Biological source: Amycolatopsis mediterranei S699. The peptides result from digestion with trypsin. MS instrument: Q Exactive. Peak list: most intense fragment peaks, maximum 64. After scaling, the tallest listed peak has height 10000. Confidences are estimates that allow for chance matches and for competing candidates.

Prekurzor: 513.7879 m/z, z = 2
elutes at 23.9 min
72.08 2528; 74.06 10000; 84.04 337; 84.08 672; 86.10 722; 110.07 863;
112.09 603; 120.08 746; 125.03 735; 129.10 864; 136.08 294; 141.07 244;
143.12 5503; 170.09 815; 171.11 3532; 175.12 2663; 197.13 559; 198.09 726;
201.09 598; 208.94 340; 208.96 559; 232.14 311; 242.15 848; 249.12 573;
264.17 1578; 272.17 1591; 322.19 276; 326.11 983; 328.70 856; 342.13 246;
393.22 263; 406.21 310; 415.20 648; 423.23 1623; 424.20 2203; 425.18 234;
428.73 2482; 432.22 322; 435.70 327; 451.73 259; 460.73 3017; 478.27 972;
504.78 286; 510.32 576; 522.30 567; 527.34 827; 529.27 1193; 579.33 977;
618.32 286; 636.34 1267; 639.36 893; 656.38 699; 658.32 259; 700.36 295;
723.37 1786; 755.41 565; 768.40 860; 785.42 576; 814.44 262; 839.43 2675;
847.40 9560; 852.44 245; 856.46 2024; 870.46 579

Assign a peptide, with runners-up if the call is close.
AVAEEVRPR
Posterior probability: 99%

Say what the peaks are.
72.08 -> imm V, 84.04 -> imm E-H2O, 112.09 -> imm R-NH3, 143.12 -> a2, 171.11 -> b2, 175.12 -> y1, 201.09 -> internal AE, 242.15 -> b3, 264.17 -> y4++, 272.17 -> y2, 328.70 -> y5++, 393.22 -> y6++, 428.73 -> y7++, 478.27 -> y8++, 504.78 -> precursor-H2O++, 510.32 -> y4-NH3, 527.34 -> y4, 639.36 -> y5-NH3, 656.38 -> y5, 755.41 -> b7, 768.40 -> y6-NH3, 785.42 -> y6, 839.43 -> y7-NH3, 856.46 -> y7